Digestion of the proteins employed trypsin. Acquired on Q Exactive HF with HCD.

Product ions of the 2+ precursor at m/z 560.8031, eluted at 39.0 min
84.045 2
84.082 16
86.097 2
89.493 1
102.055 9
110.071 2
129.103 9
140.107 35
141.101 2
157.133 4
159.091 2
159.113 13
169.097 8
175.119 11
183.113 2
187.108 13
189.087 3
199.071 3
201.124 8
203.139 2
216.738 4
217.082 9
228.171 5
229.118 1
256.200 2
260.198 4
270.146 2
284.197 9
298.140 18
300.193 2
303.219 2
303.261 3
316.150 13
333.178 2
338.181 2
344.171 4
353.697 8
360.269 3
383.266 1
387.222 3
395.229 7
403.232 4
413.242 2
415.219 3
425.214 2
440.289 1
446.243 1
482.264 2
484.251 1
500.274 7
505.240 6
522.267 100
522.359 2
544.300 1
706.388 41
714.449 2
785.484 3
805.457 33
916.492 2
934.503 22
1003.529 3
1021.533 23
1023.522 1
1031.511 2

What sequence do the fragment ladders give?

The precursor ion (m/z 560.8031, charge 2+) has a neutral mass of 1119.592 Da.

Reading from the C-terminal end, the y series starts at water plus a proton (19.018):
y1 175.119: +156.101 = R
y2 338.181: +163.062 = Y
y3 425.214: +87.033 = S
y4 522.267: +97.053 = P
y? 706.388: +184.121 = a gap that could be A + L/I
y? 805.457: +99.069 = V
y? 934.503: +129.046 = E
y? 1021.533: +87.030 = S
Subtract the last y ion from the whole peptide (MH+): 99.07 = V

The b ladder begins at 1.007 (a proton) and is read from the N-terminus:
b2 187.108: +186.101 = a gap that could be S + V
b3 316.150: +129.042 = E
b4 415.219: +99.069 = V

What the steps support is VSEV[184.121 Da]PSYR; they leave the rest open.

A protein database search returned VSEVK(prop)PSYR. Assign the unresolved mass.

Gap 184.121 -> K(prop) (184.121)
Calculated mass 1119.592 Da; observed 1119.592 Da.

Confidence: 0.90
Fragment annotation:
immonium E-H2O: 84.045
immonium E: 102.055
a2: 159.113
b2-H2O: 169.097
y1: 175.119
b2: 187.108
int SE-CO: 189.087
int SE-H2O: 199.071
int EV-CO: 201.124
int SE: 217.082
int EV: 229.118
int VK(prop)-CO: 256.200
int VK(prop): 284.197
b3-H2O: 298.140
b3: 316.150
y2: 338.181
y5++: 353.697
a4: 387.222
int EVK(prop)-H2O: 395.229
y6++: 403.232
int EVK(prop): 413.242
b4: 415.219
y3: 425.214
int SEVK(prop): 500.274
y4-NH3: 505.240
y4: 522.267
y5: 706.388
y6: 805.457
y7-H2O: 916.492
y7: 934.503
y8-H2O: 1003.529
y8: 1021.533